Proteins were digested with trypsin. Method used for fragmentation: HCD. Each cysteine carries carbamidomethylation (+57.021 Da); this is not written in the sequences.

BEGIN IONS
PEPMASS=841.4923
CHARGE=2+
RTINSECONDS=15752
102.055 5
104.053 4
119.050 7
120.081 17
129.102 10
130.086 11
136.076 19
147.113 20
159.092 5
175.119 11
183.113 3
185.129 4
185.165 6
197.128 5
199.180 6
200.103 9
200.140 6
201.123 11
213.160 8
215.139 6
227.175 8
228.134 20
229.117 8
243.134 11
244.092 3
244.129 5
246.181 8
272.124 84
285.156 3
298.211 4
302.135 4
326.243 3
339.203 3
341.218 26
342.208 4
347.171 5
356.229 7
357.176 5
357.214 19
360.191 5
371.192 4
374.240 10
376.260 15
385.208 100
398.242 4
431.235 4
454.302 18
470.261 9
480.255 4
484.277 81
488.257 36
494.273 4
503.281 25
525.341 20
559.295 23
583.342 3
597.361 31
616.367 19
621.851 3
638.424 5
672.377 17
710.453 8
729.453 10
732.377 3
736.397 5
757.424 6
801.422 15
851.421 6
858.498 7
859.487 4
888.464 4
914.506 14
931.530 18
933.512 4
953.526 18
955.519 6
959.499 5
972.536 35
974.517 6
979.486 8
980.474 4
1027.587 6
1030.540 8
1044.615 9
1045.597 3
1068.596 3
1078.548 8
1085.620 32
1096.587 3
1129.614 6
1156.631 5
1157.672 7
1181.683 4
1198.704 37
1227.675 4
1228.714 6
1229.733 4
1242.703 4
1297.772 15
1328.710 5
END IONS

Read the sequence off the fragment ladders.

The precursor sits at m/z 841.4923 with charge 2+, so the neutral mass is 1680.970 Da.

y ions in order from the C-terminus, measured from water plus a proton (19.018):
y1 147.113: +128.095 = K
y2 246.181: +99.068 = V
y3 374.240: +128.059 = Q
y4 503.281: +129.041 = E
y5 616.367: +113.086 = L/I
y6 729.453: +113.086 = L/I
y7 858.498: +129.045 = E
y8 972.536: +114.038 = N
y9 1085.620: +113.084 = L/I
y10 1198.704: +113.084 = L/I
y11 1297.772: +99.068 = V
Delta (MH+ - last y): 384.21 = an open gap

From a start of one proton (1.007), the b ions read from the N-terminal end:
b2 272.124: +271.117 = a gap that could be D + R
b3 385.208: +113.084 = L/I
b4 484.277: +99.069 = V
b5 597.361: +113.084 = L/I
b? 953.526: +356.165 = an open gap

So far the sequence reads (271.117 Da)LVLLNELLEQVK, with masses in place of the unread parts. Any L could be I.

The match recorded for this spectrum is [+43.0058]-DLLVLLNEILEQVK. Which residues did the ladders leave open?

271.117 = [+43.0058]-DL (calculated 271.117)
Total: 1680.966 Da calculated, 1680.970 Da from the precursor.

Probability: 99%
Matched peaks: 102.055 = immonium E; 129.102 = y1-H2O; 130.086 = y1-NH3; 147.113 = y1; 185.165 = int LV-CO; 199.180 = int LL-CO; 200.140 = int LN-CO; 213.160 = int LV; 215.139 = int EI-CO; 227.175 = int LL; 228.134 = int LN; 243.134 = int EI; 244.092 = int NE; 244.129 = a2; 246.181 = y2; 272.124 = b2; 326.243 = int LLV; 341.218 = int LLN; 356.229 = y3-H2O; 357.176 = int LNE; 357.214 = a3; 371.192 = int LEQ; 374.240 = y3; 385.208 = b3; 470.261 = int LLNE; 484.277 = b4; 503.281 = y4; 597.361 = b5; 616.367 = y5; 729.453 = y6; 858.498 = y7; 953.526 = b8; 972.536 = y8; 1068.596 = y9-NH3; 1085.620 = y9; 1181.683 = y10-NH3; 1198.704 = y10; 1297.772 = y11